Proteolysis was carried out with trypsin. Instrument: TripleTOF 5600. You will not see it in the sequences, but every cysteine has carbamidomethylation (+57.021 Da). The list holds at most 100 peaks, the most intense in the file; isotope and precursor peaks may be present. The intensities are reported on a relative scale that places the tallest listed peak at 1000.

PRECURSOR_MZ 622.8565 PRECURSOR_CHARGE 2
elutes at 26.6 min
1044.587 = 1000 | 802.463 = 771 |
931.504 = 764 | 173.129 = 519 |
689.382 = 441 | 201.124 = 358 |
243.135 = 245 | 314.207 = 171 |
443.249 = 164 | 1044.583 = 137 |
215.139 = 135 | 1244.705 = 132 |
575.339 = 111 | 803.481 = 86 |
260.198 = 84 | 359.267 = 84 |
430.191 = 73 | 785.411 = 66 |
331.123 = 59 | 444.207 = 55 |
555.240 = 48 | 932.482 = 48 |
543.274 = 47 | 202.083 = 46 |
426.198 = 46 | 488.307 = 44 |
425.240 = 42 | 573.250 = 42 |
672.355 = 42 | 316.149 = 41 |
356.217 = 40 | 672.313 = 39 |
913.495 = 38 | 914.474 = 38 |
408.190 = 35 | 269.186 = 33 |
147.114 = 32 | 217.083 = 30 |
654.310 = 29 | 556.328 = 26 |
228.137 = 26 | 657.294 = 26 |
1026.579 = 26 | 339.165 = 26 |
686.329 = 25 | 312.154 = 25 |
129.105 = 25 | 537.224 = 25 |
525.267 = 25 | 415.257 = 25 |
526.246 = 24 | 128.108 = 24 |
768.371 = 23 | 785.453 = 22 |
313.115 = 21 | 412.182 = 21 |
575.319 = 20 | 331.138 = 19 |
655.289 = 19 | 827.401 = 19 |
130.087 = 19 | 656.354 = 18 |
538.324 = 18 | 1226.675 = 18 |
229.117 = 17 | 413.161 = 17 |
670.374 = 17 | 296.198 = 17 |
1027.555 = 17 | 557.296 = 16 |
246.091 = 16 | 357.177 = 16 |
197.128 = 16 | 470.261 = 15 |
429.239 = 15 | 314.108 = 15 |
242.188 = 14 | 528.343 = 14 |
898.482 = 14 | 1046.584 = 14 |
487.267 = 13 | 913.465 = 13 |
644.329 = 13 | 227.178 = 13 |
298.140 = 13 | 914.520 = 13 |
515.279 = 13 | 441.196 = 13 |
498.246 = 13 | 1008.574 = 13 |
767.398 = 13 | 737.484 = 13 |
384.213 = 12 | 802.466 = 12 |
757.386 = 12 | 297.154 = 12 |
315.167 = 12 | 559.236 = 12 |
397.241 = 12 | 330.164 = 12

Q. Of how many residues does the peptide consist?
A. Residue count: 11.

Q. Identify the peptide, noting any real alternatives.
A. SILEINSEVLK (prob. 0.99)

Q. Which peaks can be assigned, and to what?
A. y1 (147.114), y2 (260.198), y3 (359.267), y4 (488.307), y5 (575.339), y6 (689.382), y7 (802.466), y8 (931.504), y9 (1044.587), b2 (201.124), b3 (314.207), b4 (443.249), b5 (556.328), b6 (670.374), y1-NH3 (130.087), y2-H2O (242.188), y6-NH3 (672.355), y7-NH3 (785.453), y8-H2O (913.495), y8-NH3 (914.474), y9-H2O (1026.579), y9-NH3 (1027.555), b3-H2O (296.198), b4-H2O (425.240), b5-H2O (538.324), a2 (173.129), a4 (415.257), a5 (528.343), precursor (1244.705), int NS (202.083), int LE-CO (215.139), int SE (217.083), int IL (227.178), int EV (229.117), int LE (243.135), int INS-H2O (297.154), int SEV-H2O (298.140), int NSE-H2O (313.115), int INS (315.167), int SEV (316.149), int NSE (331.123), int EIN-H2O (339.165), int ILE (356.217), int EIN (357.177), int NSEV (430.191), int EINS (444.207), int LEIN (470.261)

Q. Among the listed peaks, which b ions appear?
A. b2, b3, b4, b5 and b6.

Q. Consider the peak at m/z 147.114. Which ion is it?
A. The signal at m/z 147.114 corresponds to y1, namely the last residue (K), charge 1+.

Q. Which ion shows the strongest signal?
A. For m/z 1044.587, the assignment is y9: the last 9 residues (LEINSEVLK), charge 1+.

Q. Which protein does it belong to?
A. Severin (TcWFU_006187, A0ABR4QS81, Taenia crassiceps), residues 87 to 97 (shared; other genes: 1).